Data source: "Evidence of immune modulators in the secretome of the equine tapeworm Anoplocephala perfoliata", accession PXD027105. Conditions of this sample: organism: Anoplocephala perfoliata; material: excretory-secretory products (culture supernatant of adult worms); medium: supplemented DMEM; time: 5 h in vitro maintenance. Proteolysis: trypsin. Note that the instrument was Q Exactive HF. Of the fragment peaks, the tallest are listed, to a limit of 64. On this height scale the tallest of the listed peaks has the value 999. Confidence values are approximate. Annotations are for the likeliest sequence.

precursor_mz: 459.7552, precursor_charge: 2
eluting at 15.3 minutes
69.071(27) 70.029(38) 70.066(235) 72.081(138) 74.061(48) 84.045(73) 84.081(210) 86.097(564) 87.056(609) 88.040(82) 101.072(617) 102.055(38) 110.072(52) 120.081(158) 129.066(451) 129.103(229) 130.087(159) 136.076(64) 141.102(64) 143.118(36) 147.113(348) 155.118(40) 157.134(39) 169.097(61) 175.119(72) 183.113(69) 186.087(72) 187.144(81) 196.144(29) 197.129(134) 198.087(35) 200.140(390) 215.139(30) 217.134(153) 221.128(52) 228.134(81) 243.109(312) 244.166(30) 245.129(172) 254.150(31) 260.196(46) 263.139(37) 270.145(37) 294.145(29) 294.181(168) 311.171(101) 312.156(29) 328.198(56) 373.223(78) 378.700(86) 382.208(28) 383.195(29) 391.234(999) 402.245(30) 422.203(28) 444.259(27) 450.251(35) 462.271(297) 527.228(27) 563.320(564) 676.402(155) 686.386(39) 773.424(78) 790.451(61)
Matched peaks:
| m/z | ion |
|---|---|
| 147.113 | y1 +K |
| 294.181 | y2 +F |
| 391.234 | y3 +P |
| 462.271 | y4 +A |
| 563.320 | y5 +T |
| 676.402 | y6 +I |
| 790.451 | y7 +N |
| 129.066 | b2 +GA |
| 243.109 | b3 +N |
| 129.103 | y1-H2O |
| 130.087 | y1-NH3 |
| 373.223 | y3-H2O |
| 444.259 | y4-H2O |
| 773.424 | y7-NH3 |
| 101.072 | a2 |
| 141.102 | int(AP-CO) |
| 169.097 | int(AP) |
| 186.087 | int(AN) |
| 187.144 | int(IT-CO) |
| 197.129 | int(IT-H2O) |
| 200.140 | int(NI-CO) |
| 215.139 | int(IT) |
| 217.134 | int(PF-CO) |
| 228.134 | int(NI) |
| 245.129 | int(PF) |
| 270.145 | int(TAP) |
| 70.066 | Imm-P |
| 74.061 | Imm-T |
| 84.081 | Imm-K-NH3 |
| 86.097 | Imm-L/I |
| 87.056 | Imm-N |
| 120.081 | Imm-F |
Possible identities:
- GANITAPFK	very high
Mods: none; Monoisotopic mass: 917.4971 Da; Precursor error: -1.3 ppm; Intensity explained: 83%; Backbone bonds with an ion: 7 of 8; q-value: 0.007; Order not shown by the fragments: G1-A2